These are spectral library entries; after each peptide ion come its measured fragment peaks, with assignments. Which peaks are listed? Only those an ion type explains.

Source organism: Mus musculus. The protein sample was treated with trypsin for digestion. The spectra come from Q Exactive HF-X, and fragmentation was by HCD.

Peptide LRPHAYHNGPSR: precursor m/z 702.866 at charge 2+
110.072;10 imm(H)
112.087;10 imm(R-NH3)
157.109;11 y1-H2O
175.119;76 y1
235.118;9 internal PH
253.166;100 b2-NH3
270.192;53 b2
416.224;9 y4
568.278;28 y10^2+
693.856;37 parent-H2O^2+
694.354;88 parent-NH3^2+
830.401;6 y7
875.477;8 b7
884.413;6 y8-NH3
901.424;9 y8
1118.529;9 y10-NH3
1135.539;70 y10
Match confidence: high

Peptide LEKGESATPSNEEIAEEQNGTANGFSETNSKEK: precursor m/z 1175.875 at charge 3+
258.144;15 y2-H2O
428.250;15 b4
491.284;15 y4
557.298;37 b5
605.327;18 y5
644.324;16 b6
670.299;16 internal PSNEEI
706.376;29 y6
715.362;32 b7
798.397;32 b8-H2O
816.410;95 b8
835.411;17 y7
922.444;53 y8
1020.963;22 y19^2+
1170.195;55 parent-NH3^3+
1240.579;54 y11
1243.576;21 b12
1311.617;48 y12
1355.595;100 y25^2+
1469.692;40 y14
1578.181;30 y30^2+
1583.733;37 y15
1685.787;17 b16
1694.755;16 y16-NH3
1814.827;17 b17
1840.843;21 y17
2040.914;22 y19
Match confidence: high

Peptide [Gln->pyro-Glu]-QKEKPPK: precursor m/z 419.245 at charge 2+
70.066;38 imm(P)
84.082;40 imm(K-NH3)
101.071;18 imm(Q)
129.103;43 y1-H2O
147.113;15 y1
226.155;7 y2-H2O
240.134;7 b2
323.208;20 y3-H2O
341.220;18 y3
469.314;100 y4
726.448;4 y6
Match confidence: high